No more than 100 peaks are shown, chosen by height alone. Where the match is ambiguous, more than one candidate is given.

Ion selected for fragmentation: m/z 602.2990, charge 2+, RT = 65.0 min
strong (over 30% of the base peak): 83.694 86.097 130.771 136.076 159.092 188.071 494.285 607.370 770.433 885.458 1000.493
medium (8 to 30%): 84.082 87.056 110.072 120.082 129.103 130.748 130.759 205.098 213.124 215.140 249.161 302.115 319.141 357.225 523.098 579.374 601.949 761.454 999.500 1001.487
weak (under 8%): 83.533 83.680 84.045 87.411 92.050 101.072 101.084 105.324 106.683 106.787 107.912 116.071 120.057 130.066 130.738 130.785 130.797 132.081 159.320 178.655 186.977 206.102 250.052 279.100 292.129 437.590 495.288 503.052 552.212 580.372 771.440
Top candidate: RTVHLYDNW, very high, 99%
Modified residues: none
Mass error: +0.2 ppm
Matched intensity: 51%
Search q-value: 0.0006
Protein's organism: Homo sapiens
Measured neutral mass: 1202.583 Da
Stretches of unproven order: R1-V3
Interpreted peaks: 86.10 Imm-L/I, 87.06 Imm-N, 110.07 Imm-H, 136.08 Imm-Y, 159.09 Imm-W, 205.10 y1, 206.10 y1+i, 279.10 internal YD, 302.12 y2-NH3, 319.14 y2, 357.23 b3, 494.29 b4, 495.29 b4+i, 579.37 a5, 607.37 b5, 770.43 b6, 771.44 b6+i, 885.46 b7, 999.50 b8

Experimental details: Species of origin: Homo sapiens. The peptides under study were measured in the absence of a protease digestion step. Acquisition instrument: Q Exactive HF.